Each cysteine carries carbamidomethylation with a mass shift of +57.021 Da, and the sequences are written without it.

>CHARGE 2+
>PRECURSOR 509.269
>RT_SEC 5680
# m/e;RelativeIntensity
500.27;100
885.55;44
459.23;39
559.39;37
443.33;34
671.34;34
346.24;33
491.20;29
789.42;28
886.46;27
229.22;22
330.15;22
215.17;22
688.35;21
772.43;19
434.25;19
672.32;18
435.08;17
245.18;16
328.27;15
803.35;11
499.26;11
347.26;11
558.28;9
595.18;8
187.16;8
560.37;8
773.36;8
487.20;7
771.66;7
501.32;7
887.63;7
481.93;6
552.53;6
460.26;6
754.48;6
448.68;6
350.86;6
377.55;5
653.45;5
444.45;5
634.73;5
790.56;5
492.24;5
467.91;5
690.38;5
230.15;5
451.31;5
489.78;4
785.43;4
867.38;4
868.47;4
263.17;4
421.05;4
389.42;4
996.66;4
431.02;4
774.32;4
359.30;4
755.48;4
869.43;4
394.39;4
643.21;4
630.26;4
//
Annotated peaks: 330.15 (y3 +TPL), 559.39 (y5 +TQ), 690.38 (y6 +M), 328.27 (b3 +DIV), 459.23 (b4 +M), 688.35 (b6 +TQ), 885.55 (y8-NH3), 671.34 (b6-NH3), 229.22 (y2 or b2), 772.43 (b7-NH3 or y7-NH3), 789.42 (y7 or b7), 500.27 (parent-H2O 2+), 460.26 (b4 M+1), 672.32 (b6-NH3 M+1)
Candidate: DIVMTQTPL (confident)
Molecular formula: C44H76N10O15S | Share of listed intensity explained: 48% | Measured neutral mass: 1016.523 Da | Cleavage: one end was not made by the enzyme

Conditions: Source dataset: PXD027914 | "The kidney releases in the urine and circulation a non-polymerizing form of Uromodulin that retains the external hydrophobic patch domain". The specimen is from Homo sapiens. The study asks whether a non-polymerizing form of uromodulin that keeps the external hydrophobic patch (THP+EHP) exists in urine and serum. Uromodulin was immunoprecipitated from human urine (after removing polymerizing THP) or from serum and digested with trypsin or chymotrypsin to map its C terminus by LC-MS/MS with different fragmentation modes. The sample: method: Orbitrap Fusion Lumos, chymotrypsin digest, CID. Proteolytic enzyme: chymotrypsin. The experiment used CID for fragmentation. Fragment tolerance: 0.5 m/z.